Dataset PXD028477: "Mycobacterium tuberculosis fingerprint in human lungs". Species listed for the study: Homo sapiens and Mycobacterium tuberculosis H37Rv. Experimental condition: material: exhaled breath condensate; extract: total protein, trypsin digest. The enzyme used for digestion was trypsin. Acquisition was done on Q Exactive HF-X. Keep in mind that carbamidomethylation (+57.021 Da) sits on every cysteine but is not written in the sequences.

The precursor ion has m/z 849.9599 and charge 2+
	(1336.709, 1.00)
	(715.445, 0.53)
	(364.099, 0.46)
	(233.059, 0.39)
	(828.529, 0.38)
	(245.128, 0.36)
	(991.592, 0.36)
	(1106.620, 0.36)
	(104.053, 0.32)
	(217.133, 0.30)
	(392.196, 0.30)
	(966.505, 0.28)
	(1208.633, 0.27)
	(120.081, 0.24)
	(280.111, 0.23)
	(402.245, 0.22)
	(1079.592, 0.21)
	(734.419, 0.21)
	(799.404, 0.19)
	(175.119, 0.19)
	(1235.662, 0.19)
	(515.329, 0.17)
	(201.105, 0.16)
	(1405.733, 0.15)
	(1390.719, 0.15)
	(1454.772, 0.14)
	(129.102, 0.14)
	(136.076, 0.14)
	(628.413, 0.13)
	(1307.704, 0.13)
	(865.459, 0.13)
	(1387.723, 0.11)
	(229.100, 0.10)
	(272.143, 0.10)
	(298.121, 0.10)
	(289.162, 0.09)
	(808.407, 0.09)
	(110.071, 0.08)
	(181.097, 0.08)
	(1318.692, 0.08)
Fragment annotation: y_1 +R (175.119) | y_6 (734.419) | y_7 +M (865.459) | y_8 +T (966.505) | y_9 +L (1079.592) | y_10 +E (1208.633) | y_11 +V (1307.704) | y_12 +F (1454.772) | b_2 +PF (245.128) | b_3 +F (392.196) | a_2 (217.133) | immonium M (104.053) | immonium F (120.081) | immonium Y (136.076)
Peptide: PFFVELTMPYSVIR (90%)
Modifications: none | Precursor mass error: +11.9 ppm | Matched intensity: 35% | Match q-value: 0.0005 | Precursor neutral mass: 1697.905 Da